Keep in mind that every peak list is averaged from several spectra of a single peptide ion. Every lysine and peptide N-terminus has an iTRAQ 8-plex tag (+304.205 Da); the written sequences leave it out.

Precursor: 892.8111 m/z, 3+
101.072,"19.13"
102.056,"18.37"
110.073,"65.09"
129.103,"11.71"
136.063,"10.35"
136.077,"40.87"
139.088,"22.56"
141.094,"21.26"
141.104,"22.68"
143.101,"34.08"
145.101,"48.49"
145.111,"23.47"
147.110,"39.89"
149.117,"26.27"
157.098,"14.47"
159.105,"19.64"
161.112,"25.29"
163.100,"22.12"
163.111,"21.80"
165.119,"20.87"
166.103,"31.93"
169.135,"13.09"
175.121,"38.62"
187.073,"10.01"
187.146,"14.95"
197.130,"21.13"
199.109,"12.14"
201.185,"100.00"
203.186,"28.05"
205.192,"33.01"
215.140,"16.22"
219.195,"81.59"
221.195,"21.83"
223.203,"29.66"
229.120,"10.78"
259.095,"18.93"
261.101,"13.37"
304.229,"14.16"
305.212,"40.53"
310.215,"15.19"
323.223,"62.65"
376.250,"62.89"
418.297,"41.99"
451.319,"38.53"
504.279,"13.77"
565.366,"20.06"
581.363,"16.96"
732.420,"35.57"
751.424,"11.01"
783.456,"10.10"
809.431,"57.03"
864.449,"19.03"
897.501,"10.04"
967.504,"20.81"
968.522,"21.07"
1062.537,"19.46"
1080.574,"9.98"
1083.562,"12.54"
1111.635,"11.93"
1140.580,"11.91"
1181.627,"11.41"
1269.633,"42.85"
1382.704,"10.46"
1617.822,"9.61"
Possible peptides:
- LYTTNADGELITIDTADNK (99%)
Mods: only the fixed ones | Calculated monoisotopic mass: 2675.4115 Da | Backbone bonds with an ion: 15 of 18 | Stretches of unproven order: D14-T15, A16-D17
Marked peaks:
m/z 102.06: imm E
m/z 136.08: imm Y
m/z 305.21: cleaved tag
m/z 418.30: b1
m/z 451.32: y1
m/z 565.37: y2
m/z 581.36: b2
m/z 751.42: y4
m/z 783.46: b4
m/z 897.50: b5
m/z 967.50: y6
m/z 968.52: b6
m/z 1080.57: y7
m/z 1083.56: b7
m/z 1140.58: b8
m/z 1181.63: y8
m/z 1269.63: b9
m/z 1382.70: b10

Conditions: organism=Escherichia coli. Ions fragmented via HCD.